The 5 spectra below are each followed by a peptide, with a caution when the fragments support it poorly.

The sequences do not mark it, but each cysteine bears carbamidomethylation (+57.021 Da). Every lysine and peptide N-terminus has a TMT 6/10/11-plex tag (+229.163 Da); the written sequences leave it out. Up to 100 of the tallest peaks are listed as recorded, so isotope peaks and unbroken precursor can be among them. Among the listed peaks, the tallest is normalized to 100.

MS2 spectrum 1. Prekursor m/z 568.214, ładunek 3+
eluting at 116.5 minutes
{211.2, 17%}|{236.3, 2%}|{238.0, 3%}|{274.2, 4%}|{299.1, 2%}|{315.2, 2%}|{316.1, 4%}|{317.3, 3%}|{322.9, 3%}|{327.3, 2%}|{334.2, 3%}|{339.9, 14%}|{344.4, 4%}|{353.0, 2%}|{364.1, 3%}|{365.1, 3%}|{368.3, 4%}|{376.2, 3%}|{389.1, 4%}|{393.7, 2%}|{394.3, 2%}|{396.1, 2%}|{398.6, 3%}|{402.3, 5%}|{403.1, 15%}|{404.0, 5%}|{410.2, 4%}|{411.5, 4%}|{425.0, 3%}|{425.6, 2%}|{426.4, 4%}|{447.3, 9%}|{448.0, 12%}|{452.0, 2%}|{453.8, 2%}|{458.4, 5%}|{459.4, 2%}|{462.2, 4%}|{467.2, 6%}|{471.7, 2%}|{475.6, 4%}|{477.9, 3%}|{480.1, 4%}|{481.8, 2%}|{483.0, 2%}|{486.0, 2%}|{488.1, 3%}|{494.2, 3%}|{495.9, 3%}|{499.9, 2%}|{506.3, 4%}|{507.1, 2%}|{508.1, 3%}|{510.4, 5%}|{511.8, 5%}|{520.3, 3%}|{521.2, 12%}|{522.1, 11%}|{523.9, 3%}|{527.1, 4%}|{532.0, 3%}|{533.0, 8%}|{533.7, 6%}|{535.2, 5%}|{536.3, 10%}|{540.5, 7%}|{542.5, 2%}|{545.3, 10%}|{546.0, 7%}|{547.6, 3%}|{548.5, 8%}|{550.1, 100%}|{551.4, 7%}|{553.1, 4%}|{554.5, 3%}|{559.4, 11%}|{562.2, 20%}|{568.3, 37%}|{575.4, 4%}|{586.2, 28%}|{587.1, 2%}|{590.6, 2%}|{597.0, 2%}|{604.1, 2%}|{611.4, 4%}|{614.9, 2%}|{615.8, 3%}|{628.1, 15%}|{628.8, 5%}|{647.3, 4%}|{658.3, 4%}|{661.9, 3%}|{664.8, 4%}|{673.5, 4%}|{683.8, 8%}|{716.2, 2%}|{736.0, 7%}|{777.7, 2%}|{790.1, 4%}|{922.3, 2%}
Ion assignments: nothing assigned
Sequence: unknown

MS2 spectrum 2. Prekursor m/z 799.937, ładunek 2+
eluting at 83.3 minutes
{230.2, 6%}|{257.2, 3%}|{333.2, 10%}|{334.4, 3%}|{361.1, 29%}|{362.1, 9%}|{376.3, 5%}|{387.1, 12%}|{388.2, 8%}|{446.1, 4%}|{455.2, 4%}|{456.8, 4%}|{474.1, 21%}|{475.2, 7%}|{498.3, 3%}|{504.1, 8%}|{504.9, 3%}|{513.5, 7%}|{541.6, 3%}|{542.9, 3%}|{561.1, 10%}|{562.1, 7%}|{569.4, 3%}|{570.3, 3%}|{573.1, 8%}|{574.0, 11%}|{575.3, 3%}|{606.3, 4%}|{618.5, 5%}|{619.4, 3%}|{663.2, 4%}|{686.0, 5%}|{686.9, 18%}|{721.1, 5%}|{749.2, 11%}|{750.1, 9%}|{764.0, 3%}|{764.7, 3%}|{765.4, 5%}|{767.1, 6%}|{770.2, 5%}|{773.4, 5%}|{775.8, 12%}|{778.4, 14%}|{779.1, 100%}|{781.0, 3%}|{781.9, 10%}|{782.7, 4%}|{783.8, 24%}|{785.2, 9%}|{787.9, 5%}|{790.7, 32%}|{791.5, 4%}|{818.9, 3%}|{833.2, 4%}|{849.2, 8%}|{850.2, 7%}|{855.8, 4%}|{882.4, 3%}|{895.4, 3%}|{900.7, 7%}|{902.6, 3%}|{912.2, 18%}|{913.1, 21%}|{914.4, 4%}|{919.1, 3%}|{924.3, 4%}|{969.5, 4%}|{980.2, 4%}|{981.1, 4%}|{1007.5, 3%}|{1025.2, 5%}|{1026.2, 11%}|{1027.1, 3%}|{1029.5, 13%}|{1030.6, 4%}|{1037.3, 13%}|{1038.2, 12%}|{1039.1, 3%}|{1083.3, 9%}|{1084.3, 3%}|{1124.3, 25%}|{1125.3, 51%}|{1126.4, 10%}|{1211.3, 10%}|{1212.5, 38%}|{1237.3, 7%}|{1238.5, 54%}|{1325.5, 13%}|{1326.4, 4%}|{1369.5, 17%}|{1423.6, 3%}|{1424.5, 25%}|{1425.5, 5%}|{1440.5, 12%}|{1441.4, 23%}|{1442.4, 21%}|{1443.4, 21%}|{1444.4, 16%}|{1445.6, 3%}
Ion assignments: nothing assigned
Sequence: no peptide assigned

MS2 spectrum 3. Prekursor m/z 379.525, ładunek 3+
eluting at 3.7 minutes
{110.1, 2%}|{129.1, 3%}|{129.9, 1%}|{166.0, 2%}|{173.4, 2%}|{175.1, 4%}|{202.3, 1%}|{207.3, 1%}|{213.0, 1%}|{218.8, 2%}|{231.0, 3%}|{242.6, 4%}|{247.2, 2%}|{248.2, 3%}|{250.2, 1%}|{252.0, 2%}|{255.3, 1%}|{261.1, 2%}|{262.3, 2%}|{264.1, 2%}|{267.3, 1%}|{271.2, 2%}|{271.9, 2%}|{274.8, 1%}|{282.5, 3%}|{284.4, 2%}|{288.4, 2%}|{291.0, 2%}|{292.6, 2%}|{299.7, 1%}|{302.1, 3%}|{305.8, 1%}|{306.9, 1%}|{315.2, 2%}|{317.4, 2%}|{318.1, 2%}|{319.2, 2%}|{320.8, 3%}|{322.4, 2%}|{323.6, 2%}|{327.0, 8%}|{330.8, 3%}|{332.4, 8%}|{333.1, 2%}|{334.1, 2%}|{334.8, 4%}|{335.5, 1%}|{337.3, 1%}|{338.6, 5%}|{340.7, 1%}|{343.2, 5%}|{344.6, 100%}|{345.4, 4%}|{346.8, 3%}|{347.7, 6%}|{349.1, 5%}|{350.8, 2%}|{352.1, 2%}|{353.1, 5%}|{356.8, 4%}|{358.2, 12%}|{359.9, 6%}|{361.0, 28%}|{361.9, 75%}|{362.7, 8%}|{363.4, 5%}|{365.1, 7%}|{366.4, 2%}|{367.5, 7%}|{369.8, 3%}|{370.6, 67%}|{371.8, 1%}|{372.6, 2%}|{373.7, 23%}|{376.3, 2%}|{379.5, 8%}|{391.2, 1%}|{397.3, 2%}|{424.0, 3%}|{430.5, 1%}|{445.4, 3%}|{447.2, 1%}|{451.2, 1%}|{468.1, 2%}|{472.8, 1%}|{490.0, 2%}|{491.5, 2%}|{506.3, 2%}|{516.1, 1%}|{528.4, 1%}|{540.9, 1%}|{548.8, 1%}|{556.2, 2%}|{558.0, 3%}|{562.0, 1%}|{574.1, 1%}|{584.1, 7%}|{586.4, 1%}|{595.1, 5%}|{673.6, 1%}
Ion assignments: nothing assigned
Sequence: no confident match

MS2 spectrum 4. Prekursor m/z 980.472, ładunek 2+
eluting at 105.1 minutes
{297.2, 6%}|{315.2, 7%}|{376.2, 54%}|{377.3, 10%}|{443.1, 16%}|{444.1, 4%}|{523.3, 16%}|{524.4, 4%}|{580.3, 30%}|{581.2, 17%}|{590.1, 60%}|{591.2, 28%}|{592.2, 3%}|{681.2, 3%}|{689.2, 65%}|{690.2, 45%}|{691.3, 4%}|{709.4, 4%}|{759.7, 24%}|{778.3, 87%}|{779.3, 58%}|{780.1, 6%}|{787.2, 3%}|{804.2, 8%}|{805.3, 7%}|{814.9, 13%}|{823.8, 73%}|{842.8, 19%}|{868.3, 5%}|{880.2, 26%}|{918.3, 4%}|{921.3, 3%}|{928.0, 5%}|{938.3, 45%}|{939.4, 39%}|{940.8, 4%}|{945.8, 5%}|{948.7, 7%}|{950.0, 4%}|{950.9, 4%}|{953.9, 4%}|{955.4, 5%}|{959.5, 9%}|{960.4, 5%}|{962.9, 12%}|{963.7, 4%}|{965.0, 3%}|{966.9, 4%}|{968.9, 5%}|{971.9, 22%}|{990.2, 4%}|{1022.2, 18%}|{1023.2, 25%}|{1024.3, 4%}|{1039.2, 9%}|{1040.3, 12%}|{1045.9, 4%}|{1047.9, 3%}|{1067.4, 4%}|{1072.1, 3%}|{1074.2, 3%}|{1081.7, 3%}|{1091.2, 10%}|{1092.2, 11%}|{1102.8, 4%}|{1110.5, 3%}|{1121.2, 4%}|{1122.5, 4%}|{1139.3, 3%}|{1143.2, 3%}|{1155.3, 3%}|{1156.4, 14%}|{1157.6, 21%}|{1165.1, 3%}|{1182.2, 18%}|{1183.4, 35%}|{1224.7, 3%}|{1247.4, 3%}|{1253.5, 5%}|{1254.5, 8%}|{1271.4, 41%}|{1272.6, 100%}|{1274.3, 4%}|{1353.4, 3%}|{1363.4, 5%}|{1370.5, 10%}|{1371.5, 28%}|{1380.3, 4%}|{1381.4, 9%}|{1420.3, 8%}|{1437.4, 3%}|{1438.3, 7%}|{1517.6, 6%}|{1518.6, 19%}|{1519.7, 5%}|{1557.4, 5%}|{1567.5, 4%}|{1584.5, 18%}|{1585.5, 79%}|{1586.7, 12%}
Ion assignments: nothing assigned
Sequence: no peptide assigned

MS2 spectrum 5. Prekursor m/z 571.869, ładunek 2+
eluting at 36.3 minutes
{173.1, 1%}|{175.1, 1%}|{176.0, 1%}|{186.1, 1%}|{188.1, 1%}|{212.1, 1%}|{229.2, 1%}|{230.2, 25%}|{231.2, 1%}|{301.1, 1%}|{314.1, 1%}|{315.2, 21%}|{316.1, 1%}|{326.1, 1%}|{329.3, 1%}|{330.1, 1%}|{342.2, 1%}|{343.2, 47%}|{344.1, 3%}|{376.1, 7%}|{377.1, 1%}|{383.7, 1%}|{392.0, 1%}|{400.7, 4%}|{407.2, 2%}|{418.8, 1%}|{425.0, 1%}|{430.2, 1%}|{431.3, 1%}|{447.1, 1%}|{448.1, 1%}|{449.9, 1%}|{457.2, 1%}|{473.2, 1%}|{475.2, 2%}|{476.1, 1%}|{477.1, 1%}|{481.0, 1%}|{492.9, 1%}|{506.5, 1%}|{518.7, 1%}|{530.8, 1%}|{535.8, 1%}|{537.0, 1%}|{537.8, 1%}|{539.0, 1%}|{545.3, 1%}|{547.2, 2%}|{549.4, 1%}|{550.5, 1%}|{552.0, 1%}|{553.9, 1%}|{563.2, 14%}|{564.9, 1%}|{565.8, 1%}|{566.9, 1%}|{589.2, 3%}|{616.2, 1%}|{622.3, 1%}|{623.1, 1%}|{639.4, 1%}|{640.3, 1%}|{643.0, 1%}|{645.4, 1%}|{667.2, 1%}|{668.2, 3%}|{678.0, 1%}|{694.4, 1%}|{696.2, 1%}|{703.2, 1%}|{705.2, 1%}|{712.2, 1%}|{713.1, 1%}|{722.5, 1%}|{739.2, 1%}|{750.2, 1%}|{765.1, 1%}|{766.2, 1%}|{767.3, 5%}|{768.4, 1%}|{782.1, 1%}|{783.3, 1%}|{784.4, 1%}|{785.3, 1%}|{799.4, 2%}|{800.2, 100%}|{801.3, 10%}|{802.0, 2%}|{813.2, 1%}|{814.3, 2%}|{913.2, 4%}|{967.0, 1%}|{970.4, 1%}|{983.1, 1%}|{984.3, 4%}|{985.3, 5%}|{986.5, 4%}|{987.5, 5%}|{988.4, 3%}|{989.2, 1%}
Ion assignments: nothing assigned
Sequence: none found

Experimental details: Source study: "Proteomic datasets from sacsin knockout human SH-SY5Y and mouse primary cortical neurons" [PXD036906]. Derived from Mus musculus. Proteins were proteolysed with trypsin. Fragmentation | CID. Fragment masses are of low resolution, good to about 0.5 m/z.